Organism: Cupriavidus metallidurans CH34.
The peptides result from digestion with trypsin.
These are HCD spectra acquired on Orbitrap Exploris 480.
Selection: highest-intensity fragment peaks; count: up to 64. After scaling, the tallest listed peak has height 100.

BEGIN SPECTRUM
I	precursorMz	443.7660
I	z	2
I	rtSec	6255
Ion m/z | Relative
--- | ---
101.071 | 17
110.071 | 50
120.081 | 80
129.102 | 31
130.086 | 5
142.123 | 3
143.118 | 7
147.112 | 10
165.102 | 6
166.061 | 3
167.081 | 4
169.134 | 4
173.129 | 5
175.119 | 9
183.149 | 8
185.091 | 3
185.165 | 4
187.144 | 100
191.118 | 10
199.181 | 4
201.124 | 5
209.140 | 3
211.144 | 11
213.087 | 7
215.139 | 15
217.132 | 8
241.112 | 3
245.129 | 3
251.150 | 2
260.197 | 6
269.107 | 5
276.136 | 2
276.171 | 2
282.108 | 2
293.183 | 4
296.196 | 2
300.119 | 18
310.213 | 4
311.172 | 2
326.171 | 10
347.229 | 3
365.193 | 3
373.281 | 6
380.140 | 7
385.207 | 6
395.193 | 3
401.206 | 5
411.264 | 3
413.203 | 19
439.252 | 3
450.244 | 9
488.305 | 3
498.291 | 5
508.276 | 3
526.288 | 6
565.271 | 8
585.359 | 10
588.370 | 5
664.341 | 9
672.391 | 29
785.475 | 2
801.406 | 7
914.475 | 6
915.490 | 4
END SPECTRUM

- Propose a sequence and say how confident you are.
  #1 TLSPDLIK | almost certain, 99%

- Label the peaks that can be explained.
  147.112 y1 +K; 260.197 y2 +I; 373.281 y3 +L; 488.305 y4 +D; 585.359 y5 +P; 293.183 y5^2; 672.391 y6 +S; 785.475 y7 +L; 215.139 b2 +TL; 129.102 y1-H2O; 130.086 y1-NH3; 187.144 a2; 282.108 internal SPD-H2O; 300.119 internal SPD; 326.171 internal PDL; 413.203 internal LSPD; 439.252 internal PDLI

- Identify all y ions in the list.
  y1, y2, y3, y4, y5, y6 and y7.

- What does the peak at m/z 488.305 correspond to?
  m/z 488.305 is due to y4, that is, the last 4 residues (DLIK), charge 1+.

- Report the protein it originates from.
  ABC transporter, periplasmic substrate-binding protein (Rmet_1211, Q1LP29), residues 309 to 316.

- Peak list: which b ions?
  b2.